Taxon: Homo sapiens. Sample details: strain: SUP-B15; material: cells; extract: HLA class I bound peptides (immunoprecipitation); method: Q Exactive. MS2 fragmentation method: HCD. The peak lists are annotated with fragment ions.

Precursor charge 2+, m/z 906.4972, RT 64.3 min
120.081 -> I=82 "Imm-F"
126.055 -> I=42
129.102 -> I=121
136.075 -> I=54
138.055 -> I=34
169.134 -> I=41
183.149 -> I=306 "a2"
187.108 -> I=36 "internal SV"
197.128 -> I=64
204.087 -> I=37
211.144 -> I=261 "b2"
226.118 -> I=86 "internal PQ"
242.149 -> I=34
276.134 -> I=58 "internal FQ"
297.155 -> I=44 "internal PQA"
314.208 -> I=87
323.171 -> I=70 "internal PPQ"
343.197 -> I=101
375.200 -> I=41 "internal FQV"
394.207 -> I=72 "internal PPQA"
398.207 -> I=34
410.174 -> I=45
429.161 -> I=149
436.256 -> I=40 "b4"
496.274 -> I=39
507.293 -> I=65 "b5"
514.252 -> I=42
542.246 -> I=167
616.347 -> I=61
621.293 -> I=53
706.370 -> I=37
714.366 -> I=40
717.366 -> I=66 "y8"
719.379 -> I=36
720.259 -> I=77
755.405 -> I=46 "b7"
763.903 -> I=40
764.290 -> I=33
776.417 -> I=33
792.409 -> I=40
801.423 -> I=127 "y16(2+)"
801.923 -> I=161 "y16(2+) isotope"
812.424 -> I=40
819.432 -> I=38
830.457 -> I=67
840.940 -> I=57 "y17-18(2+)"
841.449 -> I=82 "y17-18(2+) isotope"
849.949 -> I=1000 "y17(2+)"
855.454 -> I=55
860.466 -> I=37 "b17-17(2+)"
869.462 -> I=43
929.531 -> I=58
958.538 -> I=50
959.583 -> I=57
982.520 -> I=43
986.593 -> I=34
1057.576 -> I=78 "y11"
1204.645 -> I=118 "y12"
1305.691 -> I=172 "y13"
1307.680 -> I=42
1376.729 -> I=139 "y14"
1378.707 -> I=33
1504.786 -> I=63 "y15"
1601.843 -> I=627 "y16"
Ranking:
1. LPPQATFQVLRGNGASVG (prob. 99%)
Modifications: none
Calculated monoisotopic mass: 1810.9690 Da
Mass error: +6.0 ppm
Matched intensity: 65%
Bonds covered: 8 of 17
Protein match: Sushi domain-containing protein 3 (SUSD3, Q96L08)
Position in protein: 37-54
Organism: Homo sapiens
Residues the ladder does not order: Q8-L10, R11-G18